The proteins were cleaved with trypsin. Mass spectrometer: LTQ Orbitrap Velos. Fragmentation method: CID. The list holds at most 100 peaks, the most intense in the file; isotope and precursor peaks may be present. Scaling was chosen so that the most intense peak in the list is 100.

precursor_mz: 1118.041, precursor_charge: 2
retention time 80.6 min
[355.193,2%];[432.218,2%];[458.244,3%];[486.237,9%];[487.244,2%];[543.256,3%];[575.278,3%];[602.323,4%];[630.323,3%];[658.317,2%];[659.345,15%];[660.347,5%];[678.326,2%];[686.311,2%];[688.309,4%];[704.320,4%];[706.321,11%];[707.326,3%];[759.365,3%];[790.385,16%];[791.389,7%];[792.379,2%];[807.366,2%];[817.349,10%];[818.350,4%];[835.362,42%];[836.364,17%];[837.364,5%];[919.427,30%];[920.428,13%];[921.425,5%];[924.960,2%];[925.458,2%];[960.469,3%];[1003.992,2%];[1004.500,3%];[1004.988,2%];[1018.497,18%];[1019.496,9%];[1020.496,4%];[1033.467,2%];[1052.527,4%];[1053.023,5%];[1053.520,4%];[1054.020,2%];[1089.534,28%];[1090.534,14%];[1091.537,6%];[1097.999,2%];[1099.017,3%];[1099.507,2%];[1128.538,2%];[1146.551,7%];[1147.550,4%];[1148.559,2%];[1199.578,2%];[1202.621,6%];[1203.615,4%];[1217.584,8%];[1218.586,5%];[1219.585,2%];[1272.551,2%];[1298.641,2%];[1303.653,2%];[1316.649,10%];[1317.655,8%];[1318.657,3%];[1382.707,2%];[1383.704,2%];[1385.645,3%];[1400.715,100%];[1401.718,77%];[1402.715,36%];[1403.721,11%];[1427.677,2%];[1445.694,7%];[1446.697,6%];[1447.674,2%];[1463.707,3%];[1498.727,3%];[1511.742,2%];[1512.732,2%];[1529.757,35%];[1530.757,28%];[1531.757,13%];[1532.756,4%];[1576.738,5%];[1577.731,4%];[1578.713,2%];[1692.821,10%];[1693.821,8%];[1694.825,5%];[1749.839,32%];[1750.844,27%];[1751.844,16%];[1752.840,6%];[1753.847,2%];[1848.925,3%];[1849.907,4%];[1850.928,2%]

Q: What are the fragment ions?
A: 432.218 -> y3+; 602.323 -> y5+; 659.345 -> y6+; 790.385 -> y7+; 919.427 -> y8+; 1018.497 -> y9+; 1089.534 -> y10+; 1202.621 -> y11+; 1303.653 -> y12+; 1400.715 -> y13+; 1529.757 -> y14+; 1692.821 -> y15+; 1749.839 -> y16+; 1848.925 -> y17+; 924.960 -> y17++; 960.469 -> y18++; 1003.992 -> y19++; 1052.527 -> y20++; 486.237 -> b5+; 543.256 -> b6+; 706.321 -> b7+; 835.362 -> b8+; 1033.467 -> b10+; 1146.551 -> b11+; 1217.584 -> b12+; 1316.649 -> b13+; 1445.694 -> b14+; 1576.738 -> b15+; 1382.707 -> y13-H2O+; 1511.742 -> y14-H2O+; 688.309 -> b7-H2O+; 817.349 -> b8-H2O+; 1128.538 -> b11-H2O+; 1199.578 -> b12-H2O+; 1298.641 -> b13-H2O+; 1427.677 -> b14-H2O+; 458.244 -> a5+; 678.326 -> a7+; 807.366 -> a8+; 575.278 -> PSAVGY internal; 487.244 -> b5+ 13C; 660.347 -> y6+ 13C; 707.326 -> b7+ 13C; 791.389 -> y7+ 13C; 818.350 -> b8-H2O+ 13C; 836.364 -> b8+ 13C; 837.364 -> b8+ 13C2; 920.428 -> y8+ 13C; 921.425 -> y8+ 13C2; 925.458 -> y17++ 13C; 1004.500 -> y19++ 13C; 1019.496 -> y9+ 13C; 1020.496 -> y9+ 13C2; 1053.023 -> y20++ 13C; 1053.520 -> y20++ 13C2; 1054.020 -> y20++ 13C3; 1090.534 -> y10+ 13C; 1091.537 -> y10+ 13C2; 1147.550 -> b11+ 13C; 1148.559 -> b11+ 13C2; 1203.615 -> y11+ 13C; 1218.586 -> b12+ 13C; 1219.585 -> b12+ 13C2; 1317.655 -> b13+ 13C; 1318.657 -> b13+ 13C2; 1383.704 -> y13-H2O+ 13C; 1401.718 -> y13+ 13C; 1402.715 -> y13+ 13C2; 1403.721 -> y13+ 13C3; 1446.697 -> b14+ 13C; 1530.757 -> y14+ 13C; 1531.757 -> y14+ 13C2; 1532.756 -> y14+ 13C3; 1577.731 -> b15+ 13C; 1693.821 -> y15+ 13C; 1694.825 -> y15+ 13C2; 1750.844 -> y16+ 13C; 1751.844 -> y16+ 13C2; 1752.840 -> y16+ 13C3

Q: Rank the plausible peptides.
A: {"MPSAVGYQ[+0.9840]PTLAVEMGGLQER": "99%"}